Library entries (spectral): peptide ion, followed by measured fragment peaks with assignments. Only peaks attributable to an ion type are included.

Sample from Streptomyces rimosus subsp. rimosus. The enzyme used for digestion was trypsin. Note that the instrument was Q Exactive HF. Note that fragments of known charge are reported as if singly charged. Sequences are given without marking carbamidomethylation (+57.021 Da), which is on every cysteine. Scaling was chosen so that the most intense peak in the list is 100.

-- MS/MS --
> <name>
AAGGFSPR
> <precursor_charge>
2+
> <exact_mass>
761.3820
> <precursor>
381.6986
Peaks
'60.045' '8' S immonium, '70.066' '45' P immonium, '101.072' '16' internal-AG-CO, '112.087' '12' R-NH3 immonium, '115.087' '100' a2, '120.081' '33' F immonium
'129.066' '12' internal-AG, '143.082' '60' b2, '158.093' '11' y1-NH3, '175.119' '41' y1, '200.103' '5' b3, '253.640' '4' y4 2+
'255.146' '17' y2-NH3, '272.173' '17' y2, '359.205' '19' y3, '372.697' '4' parent-H2O 2+, '506.275' '11' y4, '563.294' '18' y5
'620.316' '92' y6, '691.349' '8' y7
Reliability: firm

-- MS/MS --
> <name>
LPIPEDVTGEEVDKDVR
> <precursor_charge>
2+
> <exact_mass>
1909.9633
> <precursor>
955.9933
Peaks
'175.119' '9' y1, '183.150' '9' a2, '211.144' '22' b2, '274.188' '22' y2, '324.228' '4' b3, '342.131' '6' internal-PED
'343.199' '8' internal-VDK, '441.198' '3' internal-PEDV, '517.310' '6' y4, '860.443' '2' y7, '1046.514' '8' y9, '1147.561' '13' y10
'1246.632' '6' y11, '1361.655' '7' y12, '1490.694' '3' y13, '1569.755' '4' y14-H2O, '1587.751' '100' y14, '1637.791' '3' b15
'1682.827' '9' y15-H2O, '1700.836' '8' y15, '1797.877' '5' y16
Reliability: firm